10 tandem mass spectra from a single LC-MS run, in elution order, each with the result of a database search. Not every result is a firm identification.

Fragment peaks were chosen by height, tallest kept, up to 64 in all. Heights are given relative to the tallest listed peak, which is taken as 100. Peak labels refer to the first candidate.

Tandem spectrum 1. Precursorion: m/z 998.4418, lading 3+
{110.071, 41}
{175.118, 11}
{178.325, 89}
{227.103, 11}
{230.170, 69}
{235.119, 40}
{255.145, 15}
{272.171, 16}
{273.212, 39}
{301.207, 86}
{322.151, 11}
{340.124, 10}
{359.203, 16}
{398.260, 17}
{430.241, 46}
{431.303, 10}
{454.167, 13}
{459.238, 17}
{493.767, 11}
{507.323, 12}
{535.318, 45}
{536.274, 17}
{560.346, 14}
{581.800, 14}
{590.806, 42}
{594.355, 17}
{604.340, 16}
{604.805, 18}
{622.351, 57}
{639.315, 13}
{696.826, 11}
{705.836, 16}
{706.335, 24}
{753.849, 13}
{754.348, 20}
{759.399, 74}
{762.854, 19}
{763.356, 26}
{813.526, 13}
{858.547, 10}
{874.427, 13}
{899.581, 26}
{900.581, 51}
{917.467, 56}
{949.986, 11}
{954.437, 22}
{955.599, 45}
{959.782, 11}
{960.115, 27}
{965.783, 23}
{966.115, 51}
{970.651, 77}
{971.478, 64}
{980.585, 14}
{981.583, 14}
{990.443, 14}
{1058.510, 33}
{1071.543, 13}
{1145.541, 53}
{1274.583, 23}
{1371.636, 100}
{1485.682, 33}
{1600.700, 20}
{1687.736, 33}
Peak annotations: y1 at 175.118, y2 at 272.171, y3 at 359.203, y4 at 430.241, y7 at 759.399, y8 at 874.427, y9 at 971.478, y10 at 1058.510, y11 at 1145.541, b1 at 301.207, b2 at 398.260, b3 at 535.318, b4 at 622.351, y2-NH3 at 255.145, b4-H2O at 604.340, b7-H3PO4 at 917.467, b7-H3PO4++ at 459.238, b9-H3PO4 at 1071.543, b9-H3PO4++ at 536.274, b10-H3PO4++ at 604.805, b12-H3PO4++ at 705.836, b13-H3PO4++ at 762.854, a1 at 273.212, a3 at 507.323, a4 at 594.355, int. PE at 227.103, int. PH at 235.119, int. PHS at 322.151, int. HSD at 340.124, int. HSDN at 454.167, imm. H at 110.071, tag ion at 230.170, b12-H3PO4++ iso1 at 706.335, b13-H3PO4++ iso1 at 763.356
Peptide call: [TMT6plex]-APHSPES[Phospho]PGHSDNPQSSPDSLEASPR isolated at M+1 (0.80); or [TMT6plex]-APHSPESPGHS[Phospho]DNPQ[Deamidated]SSPDSLEASPR (0.15)

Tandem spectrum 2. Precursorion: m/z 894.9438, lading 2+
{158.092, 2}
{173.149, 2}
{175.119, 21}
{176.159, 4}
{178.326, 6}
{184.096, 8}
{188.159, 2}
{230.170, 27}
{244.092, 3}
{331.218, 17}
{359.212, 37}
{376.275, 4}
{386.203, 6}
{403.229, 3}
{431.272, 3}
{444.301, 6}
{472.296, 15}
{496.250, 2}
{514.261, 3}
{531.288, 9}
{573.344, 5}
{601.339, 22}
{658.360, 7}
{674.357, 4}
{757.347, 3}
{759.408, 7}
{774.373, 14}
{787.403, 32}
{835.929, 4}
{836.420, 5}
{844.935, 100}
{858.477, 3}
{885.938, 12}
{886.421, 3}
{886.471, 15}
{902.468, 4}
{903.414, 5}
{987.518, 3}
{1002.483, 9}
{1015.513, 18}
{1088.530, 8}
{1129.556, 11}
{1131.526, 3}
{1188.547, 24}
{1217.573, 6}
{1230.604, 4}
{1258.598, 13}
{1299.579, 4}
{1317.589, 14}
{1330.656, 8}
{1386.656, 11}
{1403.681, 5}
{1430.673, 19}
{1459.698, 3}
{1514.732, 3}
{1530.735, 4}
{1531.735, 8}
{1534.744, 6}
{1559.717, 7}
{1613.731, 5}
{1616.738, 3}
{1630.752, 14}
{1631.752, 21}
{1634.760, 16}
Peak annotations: y1 at 175.119, y2 at 403.229, y3 at 531.288, y5 at 774.373, y6 at 903.414, y7 at 1002.483, y8 at 1131.526, y9 at 1188.547, y10 at 1317.589, y11 at 1430.673, b1 at 359.212, b2 at 472.296, b3 at 601.339, b4 at 658.360, b5 at 787.403, b6 at 886.471, b7 at 1015.513, b8 at 1129.556, b9 at 1258.598, b10 at 1386.656, y1-NH3 at 158.092, y2-NH3 at 386.203, y3-NH3 at 514.261, y5-NH3 at 757.347, y10-H2O at 1299.579, a1 at 331.218, a2 at 444.301, a3 at 573.344, a5 at 759.408, a6 at 858.477, a7 at 987.518, a9 at 1230.604, precursor-H2O++ at 885.938, precursor-NH3++ at 886.421, int. EN at 244.092, tag ion at 230.170
Peptide call: [TMT6plex]-ELEGEVENEQK[Succinyl]R (0.90)

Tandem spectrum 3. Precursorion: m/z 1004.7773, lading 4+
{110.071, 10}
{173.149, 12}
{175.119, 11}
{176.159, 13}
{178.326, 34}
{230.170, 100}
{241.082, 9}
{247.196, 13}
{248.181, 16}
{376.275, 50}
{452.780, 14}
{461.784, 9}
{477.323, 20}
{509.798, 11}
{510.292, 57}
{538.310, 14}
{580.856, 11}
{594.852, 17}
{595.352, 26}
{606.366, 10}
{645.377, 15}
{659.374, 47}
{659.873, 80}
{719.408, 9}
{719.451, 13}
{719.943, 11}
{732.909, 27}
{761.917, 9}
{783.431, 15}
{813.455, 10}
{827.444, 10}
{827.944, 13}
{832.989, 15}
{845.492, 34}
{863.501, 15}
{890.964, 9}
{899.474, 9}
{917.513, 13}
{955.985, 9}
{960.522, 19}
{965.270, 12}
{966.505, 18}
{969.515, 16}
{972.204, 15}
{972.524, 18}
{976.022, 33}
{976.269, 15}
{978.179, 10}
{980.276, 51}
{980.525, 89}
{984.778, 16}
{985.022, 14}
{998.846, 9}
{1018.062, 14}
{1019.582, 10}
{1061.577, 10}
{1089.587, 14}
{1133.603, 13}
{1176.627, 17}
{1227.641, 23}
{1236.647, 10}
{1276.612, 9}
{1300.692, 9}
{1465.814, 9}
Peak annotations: y1 at 376.275, y2 at 477.323, y3 at 606.366, y4 at 719.451, y6 at 863.501, b4++ at 452.780, b5++ at 509.798, b6++ at 538.310, b7++ at 594.852, b8++ at 659.374, b9++ at 732.909, b10++ at 783.431, y6-H2O at 845.492, y7-H2O at 960.522, y17-H3PO4++ at 1089.587, y19-H3PO4++ at 1176.627, tag ion at 230.170, b7++ iso1 at 595.352, b8++ iso1 at 659.873
Peptide call: [TMT6plex]-TK[TMT6plex]SENGLEFTSSGS[Phospho]ANTETTK[TMT6plex]VN[Deamidated]GSLETK[TMT6plex] isolated at M+1 (0.20); or [TMT6plex]-TK[TMT6plex]SENGLEFTSSGS[Phospho]ANTETTK[TMT6plex]VNGSLETK[TMT6plex] isolated at M+2 (0.15); or [TMT6plex]-TK[TMT6plex]SENGLEFTSS[Phospho]GSANTETTK[TMT6plex]VNGSLETK[TMT6plex] isolated at M+2 (0.15); or [TMT6plex]-TK[TMT6plex]SENGLEFTS[Phospho]SGSANTETTK[TMT6plex]VNGSLETK[TMT6plex] isolated at M+2 (0.10)

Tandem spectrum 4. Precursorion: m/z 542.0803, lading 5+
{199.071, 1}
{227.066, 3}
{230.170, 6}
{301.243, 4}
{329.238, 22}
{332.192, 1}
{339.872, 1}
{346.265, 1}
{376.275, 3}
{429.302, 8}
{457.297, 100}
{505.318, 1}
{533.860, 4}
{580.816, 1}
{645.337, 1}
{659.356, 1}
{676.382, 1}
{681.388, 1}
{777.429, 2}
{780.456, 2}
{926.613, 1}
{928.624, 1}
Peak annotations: y1 at 376.275, y2 at 505.318, y4 at 676.382, y5 at 777.429, b5 at 681.388, b6 at 780.456, y4-NH3 at 659.356, b5-H2O++ at 332.192, tag ion at 230.170
Peptide call: [TMT6plex]-HGIGSVT[Phospho]SIDEPSQVITGNQ[Deamidated]K[TMT6plex] (0.70); or [TMT6plex]-HGIGSVT[Phospho]SIDEPSQVITGN[Deamidated]QK[TMT6plex] (0.10)

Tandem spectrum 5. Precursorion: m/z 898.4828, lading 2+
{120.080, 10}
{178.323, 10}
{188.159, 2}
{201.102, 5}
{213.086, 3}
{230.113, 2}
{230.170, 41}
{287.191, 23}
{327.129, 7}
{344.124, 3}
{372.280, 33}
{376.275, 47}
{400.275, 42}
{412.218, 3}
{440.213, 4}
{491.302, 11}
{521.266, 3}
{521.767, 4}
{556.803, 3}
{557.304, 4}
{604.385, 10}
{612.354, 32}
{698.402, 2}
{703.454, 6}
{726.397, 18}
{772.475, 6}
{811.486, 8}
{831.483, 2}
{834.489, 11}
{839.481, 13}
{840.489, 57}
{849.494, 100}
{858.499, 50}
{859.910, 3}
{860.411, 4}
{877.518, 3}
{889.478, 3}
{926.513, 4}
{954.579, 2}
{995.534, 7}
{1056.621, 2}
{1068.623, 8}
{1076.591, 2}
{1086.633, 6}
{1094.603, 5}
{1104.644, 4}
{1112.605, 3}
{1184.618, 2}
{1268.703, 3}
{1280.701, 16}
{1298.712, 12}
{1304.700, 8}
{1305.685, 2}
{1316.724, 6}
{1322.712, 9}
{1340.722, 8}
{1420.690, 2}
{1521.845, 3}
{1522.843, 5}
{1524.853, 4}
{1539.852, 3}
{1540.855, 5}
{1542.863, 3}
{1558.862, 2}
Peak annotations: y1 at 376.275, y2 at 491.302, y3 at 604.385, y4 at 703.454, y8 at 1184.618, b1 at 287.191, b2 at 400.275, b4 at 612.354, b5 at 726.397, b6 at 839.481, b7 at 926.513, b11 at 1420.690, y5-H3PO4 at 772.475, y8-H3PO4 at 1086.633, y10-H3PO4 at 1298.712, b8-H3PO4 at 995.534, b9-H3PO4 at 1094.603, b11-H3PO4 at 1322.712, a2 at 372.280, a5 at 698.402, a6 at 811.486, precursor-H3PO4++ at 849.494, precursor-H2O++ at 889.478, int. PD at 213.086, int. PDN at 327.129, int. LPDN at 440.213, tag ion at 230.170
Peptide call: [TMT6plex]-GLPDNISS[Phospho]VLN[Deamidated]K[TMT6plex] (0.90)

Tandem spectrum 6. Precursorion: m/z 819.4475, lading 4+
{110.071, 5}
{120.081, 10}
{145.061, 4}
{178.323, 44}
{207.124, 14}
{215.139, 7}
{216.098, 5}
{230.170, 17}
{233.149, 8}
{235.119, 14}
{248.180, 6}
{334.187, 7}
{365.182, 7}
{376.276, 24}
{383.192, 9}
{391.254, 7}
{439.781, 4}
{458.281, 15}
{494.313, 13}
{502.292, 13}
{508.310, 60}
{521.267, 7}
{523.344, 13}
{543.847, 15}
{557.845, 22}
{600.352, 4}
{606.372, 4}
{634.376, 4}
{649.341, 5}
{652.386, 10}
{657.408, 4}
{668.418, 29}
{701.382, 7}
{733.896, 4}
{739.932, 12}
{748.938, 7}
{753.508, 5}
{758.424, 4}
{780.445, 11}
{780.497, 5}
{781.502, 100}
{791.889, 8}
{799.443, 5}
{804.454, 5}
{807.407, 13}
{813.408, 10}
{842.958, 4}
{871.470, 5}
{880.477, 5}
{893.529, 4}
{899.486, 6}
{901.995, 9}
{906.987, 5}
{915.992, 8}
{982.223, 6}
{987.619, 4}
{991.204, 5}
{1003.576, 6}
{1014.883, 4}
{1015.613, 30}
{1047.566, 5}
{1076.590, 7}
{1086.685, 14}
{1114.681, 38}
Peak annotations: y2 at 233.149, b2 at 458.281, b4 at 668.418, b5 at 781.502, b7 at 1015.613, b7++ at 508.310, b8 at 1114.681, b8++ at 557.845, b9++ at 606.372, b18+++ at 804.454, b24+++ at 991.204, b25+++ at 1014.883, y2-H2O at 215.139, b12-H3PO4++ at 739.932, a5 at 753.508, a7 at 987.619, a8 at 1086.685, int. SG at 145.061, int. PH-CO at 207.124, int. SGA at 216.098, int. PH at 235.119, int. PHV at 334.187, int. PLLPHV at 657.408, imm. H at 110.071, tag ion at 230.170
Peptide call: [TMT6plex]-EVPLLPHVPPTS[Phospho]PPK[TMT6plex]SPVSDTLSGALT (0.35); or [TMT6plex]-EVPLLPHVPPTSPPK[TMT6plex]S[Phospho]PVSDTLSGALT (0.25); or [TMT6plex]-EVPLLPHVPPTSPPK[TMT6plex]SPVSDTLS[Phospho]GALT (0.05); or [TMT6plex]-EVPLLPHVPPT[Phospho]SPPK[TMT6plex]SPVSDTLSGALT (0.05)

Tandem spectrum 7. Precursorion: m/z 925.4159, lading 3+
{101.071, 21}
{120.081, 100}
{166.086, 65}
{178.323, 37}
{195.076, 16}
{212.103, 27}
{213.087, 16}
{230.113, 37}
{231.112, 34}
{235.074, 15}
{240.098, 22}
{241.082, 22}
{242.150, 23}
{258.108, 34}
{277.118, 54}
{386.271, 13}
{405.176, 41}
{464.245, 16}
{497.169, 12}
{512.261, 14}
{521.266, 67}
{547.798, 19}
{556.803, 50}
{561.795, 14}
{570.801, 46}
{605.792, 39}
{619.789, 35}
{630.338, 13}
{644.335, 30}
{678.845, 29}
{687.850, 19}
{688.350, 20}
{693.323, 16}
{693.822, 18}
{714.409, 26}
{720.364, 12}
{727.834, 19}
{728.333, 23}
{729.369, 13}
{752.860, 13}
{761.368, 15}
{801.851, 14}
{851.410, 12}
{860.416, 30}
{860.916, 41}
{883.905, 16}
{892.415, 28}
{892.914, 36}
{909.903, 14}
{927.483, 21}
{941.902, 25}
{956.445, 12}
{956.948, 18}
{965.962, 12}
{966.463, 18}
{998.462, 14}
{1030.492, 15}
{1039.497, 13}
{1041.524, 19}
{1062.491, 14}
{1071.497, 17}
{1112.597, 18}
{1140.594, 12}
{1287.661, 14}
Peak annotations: y1 at 166.086, b1 at 386.271, b5 at 714.409, b10++ at 619.789, b11++ at 693.323, y2-H2O at 277.118, y3-H2O at 405.176, b8-H3PO4 at 927.483, b8-H3PO4++ at 464.245, b9-H3PO4 at 1041.524, b9-H3PO4++ at 521.266, b10-H3PO4 at 1140.594, b10-H3PO4++ at 570.801, b11-H3PO4 at 1287.661, b11-H3PO4++ at 644.335, b12-H3PO4++ at 687.850, b12-H2O++ at 727.834, b12-NH3++ at 728.333, b13-H3PO4++ at 761.368, b13-NH3++ at 801.851, b15-H3PO4++ at 892.415, b16-H3PO4++ at 956.445, int. QT-H2O at 212.103, int. QT at 230.113, int. SM[Oxidation] at 235.074, int. QE-H2O at 240.098, int. QI at 242.150, int. QE at 258.108, int. SM[Oxidation]FD at 497.169, imm. Q at 101.071, imm. F at 120.081, b12-H3PO4++ iso1 at 688.350, b11++ iso1 at 693.822, b15-H3PO4++ iso1 at 892.914, b16-H3PO4++ iso1 at 956.948
Peptide call: [TMT6plex]-RAGAEGS[Phospho]SNVFSM[Oxidation]FDQTQIQEF (0.50); or [TMT6plex]-RAGAEGSS[Phospho]NVFSM[Oxidation]FDQTQIQEF (0.45)

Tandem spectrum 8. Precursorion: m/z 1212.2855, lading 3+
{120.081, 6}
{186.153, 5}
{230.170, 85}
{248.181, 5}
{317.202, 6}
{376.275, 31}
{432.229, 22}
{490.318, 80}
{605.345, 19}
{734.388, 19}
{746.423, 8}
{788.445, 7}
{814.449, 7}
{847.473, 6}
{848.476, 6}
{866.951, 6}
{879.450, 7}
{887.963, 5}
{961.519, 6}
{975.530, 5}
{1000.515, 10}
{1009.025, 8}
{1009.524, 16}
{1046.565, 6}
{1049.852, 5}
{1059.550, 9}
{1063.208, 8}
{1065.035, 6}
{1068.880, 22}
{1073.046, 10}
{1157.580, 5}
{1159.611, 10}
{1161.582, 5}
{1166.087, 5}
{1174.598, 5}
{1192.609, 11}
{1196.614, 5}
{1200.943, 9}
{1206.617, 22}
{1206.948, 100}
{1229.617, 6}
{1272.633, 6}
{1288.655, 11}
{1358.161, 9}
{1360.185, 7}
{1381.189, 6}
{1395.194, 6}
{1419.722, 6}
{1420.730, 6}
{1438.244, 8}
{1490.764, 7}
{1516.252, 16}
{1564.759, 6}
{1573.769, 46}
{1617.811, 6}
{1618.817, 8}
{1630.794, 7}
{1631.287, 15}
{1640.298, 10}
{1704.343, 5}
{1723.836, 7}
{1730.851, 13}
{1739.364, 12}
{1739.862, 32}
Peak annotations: y1 at 376.275, y2 at 490.318, b1 at 317.202, b2 at 432.229, b5 at 788.445, b8 at 1159.611, b9 at 1288.655, b12 at 1617.811, b16++ at 1073.046, y17-H2O++ at 1000.515, y18-H2O++ at 1065.035, y21-H2O++ at 1229.617, b27-NH3++ at 1564.759, tag ion at 230.170, b12 iso1 at 1618.817
Peptide call: [TMT6plex]-SDLSRELEEISERLEEAGGATS[Dehydrated]AQVEM[Oxidation]NK[TMT6plex] (0.20); or [TMT6plex]-SDLSRELEEISERLEEAGGAT[Dehydrated]SAQVEM[Oxidation]NK[TMT6plex] (0.10); or [TMT6plex]-SDLSRELEEISERLEEAGGATSAQVE[Dehydrated]M[Oxidation]NK[TMT6plex] (0.10)

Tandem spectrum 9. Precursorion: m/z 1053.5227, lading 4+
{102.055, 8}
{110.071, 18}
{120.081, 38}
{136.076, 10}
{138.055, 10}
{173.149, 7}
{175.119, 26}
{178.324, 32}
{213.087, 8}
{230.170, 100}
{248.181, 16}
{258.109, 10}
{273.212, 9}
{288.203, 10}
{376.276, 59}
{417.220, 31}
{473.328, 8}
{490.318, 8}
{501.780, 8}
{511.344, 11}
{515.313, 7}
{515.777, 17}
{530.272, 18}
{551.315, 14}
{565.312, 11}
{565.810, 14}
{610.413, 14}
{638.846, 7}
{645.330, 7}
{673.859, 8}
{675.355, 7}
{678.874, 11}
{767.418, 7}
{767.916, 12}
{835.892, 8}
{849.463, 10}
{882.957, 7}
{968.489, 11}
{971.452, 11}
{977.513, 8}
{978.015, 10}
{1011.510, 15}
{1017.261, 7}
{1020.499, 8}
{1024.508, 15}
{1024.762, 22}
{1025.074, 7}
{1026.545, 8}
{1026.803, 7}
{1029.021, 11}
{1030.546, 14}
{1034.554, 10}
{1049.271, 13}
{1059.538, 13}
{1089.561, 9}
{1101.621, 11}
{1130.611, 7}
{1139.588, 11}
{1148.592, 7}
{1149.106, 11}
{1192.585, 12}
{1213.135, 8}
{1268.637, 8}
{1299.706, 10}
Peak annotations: y1 at 175.119, y3 at 417.220, y5 at 645.330, y10 at 1192.585, y14++ at 977.513, y17++ at 1149.106, y18++ at 1213.135, b9 at 1059.538, b9++ at 530.272, int. GAE at 258.109, imm. E at 102.055, imm. F at 120.081, tag ion at 230.170, y14++ iso1 at 978.015
Peptide call: [TMT6plex]-RAGAEGSSNVFSMFDQTQ[Deamidated]IQEFK[TMT6plex]EAFTVIDQNR isolated at M+1 (0.25); or [TMT6plex]-RAGAEGSSNVFSMFDQTQIQ[Deamidated]EFK[TMT6plex]EAFTVIDQNR isolated at M+1 (0.25); or [TMT6plex]-RAGAEGSSNVFSMFDQ[Deamidated]TQIQEFK[TMT6plex]EAFTVIDQNR isolated at M+1 (0.20); or [TMT6plex]-RAGAEGSSNVFSMFDQTQIQEFK[TMT6plex]EAFTVIDQNR isolated at M+2 (0.15)

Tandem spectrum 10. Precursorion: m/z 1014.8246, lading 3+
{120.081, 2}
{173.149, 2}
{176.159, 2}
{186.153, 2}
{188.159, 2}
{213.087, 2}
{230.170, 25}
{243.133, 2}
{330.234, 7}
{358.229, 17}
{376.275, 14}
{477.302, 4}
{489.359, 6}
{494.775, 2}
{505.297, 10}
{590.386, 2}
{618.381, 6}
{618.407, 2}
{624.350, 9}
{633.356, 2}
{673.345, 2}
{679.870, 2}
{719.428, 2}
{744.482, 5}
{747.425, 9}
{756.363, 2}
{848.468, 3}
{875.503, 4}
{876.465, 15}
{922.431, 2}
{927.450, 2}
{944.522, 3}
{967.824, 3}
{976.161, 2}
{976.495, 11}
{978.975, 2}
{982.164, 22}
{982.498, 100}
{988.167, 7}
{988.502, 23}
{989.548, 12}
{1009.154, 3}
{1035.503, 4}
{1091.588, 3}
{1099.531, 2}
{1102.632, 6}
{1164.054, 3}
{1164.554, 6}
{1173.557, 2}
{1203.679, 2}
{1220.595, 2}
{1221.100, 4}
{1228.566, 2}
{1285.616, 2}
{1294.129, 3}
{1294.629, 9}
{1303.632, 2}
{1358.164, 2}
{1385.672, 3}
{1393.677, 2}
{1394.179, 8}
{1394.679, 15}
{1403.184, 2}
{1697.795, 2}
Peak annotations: y1 at 376.275, y2 at 489.359, y3 at 618.407, y5 at 875.503, y8++ at 673.345, b1 at 358.229, b2 at 505.297, b3 at 618.381, b4 at 747.425, b5 at 876.465, b6 at 989.548, b7 at 1102.632, b8 at 1203.679, y6-H3PO4 at 944.522, y7-H3PO4 at 1091.588, y8-H3PO4++ at 624.350, y10-H3PO4++ at 756.363, a1 at 330.234, a2 at 477.302, a3 at 590.386, a4 at 719.428, a5 at 848.468, imm. F at 120.081, tag ion at 230.170
Peptide call: [TMT6plex]-QFLEELLTTQC[Methylthio]DRFS[Phospho]QEEIK[TMT6plex] isolated at M+1 (0.55); or [TMT6plex]-QFLEELLTT[Phospho]Q[Deamidated]C[Methylthio]DRFSQEEIK[TMT6plex] (0.45)

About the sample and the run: Sample species: Mus musculus. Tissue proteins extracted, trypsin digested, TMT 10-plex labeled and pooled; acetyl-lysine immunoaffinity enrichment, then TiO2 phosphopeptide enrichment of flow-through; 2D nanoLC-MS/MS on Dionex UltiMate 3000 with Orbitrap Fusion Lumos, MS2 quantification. Experimental condition: strain: C57BL/6J; material: quadriceps muscle; extract: TiO2 phosphopeptide enrichment (acetyl-lysine flow-through); sex: female; mixed groups: young, aged, aged + Corylin, pooled reference. Proteins were digested with trypsin. What were the spectra measured on? Orbitrap Fusion Lumos.